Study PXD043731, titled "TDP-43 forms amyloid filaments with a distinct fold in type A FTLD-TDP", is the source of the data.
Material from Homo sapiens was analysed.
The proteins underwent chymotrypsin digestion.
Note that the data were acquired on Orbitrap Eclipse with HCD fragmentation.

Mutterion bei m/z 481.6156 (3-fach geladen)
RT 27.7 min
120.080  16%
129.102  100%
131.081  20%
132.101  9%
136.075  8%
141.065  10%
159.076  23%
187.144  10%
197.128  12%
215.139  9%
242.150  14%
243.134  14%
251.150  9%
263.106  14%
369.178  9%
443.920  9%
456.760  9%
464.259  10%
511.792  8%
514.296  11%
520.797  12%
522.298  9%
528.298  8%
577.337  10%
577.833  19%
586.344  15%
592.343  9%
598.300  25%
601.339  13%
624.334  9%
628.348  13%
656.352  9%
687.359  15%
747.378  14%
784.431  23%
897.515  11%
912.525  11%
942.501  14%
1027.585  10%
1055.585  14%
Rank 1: SAIKGREEAIKQL
How sure: 0.99
Not ruled out: nothing close
Monoisotopic mass: 1441.8253 Da | Bond coverage: 7 of 12 | Species: Homo sapiens | Peptide ends: one end was not made by the enzyme
Labelled peaks:
132.101: y1 +L
522.298: y9++
586.344: y10++ +K
159.076: b2 +SA
942.501: b9
1055.585: b10 +I
528.298: b10++
592.343: b11++ +K
242.150: y2-H2O
243.134: y2-NH3
577.337: y10-H2O++
577.833: y10-NH3++
141.065: b2-H2O
131.081: a2
1027.585: a10